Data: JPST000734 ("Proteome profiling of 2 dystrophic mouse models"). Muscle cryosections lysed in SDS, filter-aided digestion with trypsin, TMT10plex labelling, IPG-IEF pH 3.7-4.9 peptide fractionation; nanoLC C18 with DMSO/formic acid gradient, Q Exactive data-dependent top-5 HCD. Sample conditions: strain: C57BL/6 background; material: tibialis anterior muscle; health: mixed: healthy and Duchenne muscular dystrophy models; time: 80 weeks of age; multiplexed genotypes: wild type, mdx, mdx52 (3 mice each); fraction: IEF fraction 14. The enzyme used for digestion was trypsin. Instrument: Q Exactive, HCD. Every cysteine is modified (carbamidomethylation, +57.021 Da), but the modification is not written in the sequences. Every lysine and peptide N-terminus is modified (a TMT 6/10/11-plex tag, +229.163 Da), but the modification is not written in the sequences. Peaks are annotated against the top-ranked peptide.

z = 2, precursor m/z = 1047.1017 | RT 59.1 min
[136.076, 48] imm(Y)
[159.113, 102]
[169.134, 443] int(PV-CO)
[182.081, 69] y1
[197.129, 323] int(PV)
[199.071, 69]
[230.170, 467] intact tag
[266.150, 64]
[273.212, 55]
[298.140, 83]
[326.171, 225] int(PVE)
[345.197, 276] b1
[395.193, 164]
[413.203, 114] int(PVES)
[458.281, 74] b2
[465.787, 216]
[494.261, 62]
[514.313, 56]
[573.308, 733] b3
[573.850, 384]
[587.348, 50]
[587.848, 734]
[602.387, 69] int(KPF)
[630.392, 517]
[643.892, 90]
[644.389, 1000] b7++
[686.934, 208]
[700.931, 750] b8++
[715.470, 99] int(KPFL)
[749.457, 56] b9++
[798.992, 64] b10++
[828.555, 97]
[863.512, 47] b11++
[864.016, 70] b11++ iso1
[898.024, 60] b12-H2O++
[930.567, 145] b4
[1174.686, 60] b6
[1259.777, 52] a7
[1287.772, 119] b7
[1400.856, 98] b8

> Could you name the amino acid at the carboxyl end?
Tyrosine (Y).

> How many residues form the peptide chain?
Peptide length = 14 residues.

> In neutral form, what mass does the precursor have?
Computed: 2092.189 Da. Method: (m/z − 1.00728) × 2.

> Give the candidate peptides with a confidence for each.
1. DLDKPFLLPVESVY	confident

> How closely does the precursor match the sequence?
The m/z calculates to 1047.1004, so the error is +1.3 ppm.